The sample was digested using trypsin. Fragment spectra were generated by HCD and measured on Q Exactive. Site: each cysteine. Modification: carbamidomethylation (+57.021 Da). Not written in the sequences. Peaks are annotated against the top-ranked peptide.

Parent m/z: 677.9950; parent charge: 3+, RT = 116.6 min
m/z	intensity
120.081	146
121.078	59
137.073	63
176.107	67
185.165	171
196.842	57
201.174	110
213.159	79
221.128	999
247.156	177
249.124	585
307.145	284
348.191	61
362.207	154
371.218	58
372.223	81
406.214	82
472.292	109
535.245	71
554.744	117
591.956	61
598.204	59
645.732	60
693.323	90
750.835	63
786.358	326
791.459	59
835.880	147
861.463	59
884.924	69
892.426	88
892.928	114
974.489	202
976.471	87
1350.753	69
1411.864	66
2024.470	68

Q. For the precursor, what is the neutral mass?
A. The neutral mass is 2030.963 Da, from (m/z − 1.00728) × 3.

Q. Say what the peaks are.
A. 120.081 is F immonium | 185.165 is int LV-28 | 213.159 is int LV | 221.128 is a2 | 249.124 is b2 | 307.145 is y2 | 362.207 is b3 | 406.214 is y3 | 535.245 is y4 | 693.323 is y11^2+ | 750.835 is y12^2+ | 786.358 is y13^2+ | 835.880 is y14^2+ | 892.426 is y15^2+ | 892.928 is y15^2+ 13C | 974.489 is y8

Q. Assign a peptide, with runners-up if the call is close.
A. TFLVADNCHPQTIEVCK
Assignment confidence: 99%
Alternative assignments: -